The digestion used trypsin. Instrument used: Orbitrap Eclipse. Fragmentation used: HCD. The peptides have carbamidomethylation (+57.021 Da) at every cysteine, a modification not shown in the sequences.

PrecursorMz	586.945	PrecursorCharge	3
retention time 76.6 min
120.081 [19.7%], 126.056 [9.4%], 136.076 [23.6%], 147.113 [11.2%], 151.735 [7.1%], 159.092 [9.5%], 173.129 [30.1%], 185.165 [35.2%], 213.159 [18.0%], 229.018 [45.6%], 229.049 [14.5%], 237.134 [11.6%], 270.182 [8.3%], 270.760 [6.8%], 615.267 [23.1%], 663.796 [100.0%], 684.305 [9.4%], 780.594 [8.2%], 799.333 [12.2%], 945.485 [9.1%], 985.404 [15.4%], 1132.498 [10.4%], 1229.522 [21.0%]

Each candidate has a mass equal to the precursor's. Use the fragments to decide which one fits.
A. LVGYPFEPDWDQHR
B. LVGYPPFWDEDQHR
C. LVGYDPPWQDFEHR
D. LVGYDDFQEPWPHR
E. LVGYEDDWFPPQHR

The answer is B. Totals of matched b and y ions: 5 for A, 9 for B, 3 for C, 3 for D and 3 for E.

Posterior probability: 99%
Ions assigned:
684.305: y(5)+
799.333: y(6)+
985.404: y(7)+
1132.498: y(8)+
1229.522: y(9)+
615.267: y(9)++
663.796: y(10)++
213.159: b(2)+
270.182: b(3)+
185.165: a(2)+
120.081: F immonium
136.076: Y immonium
159.092: W immonium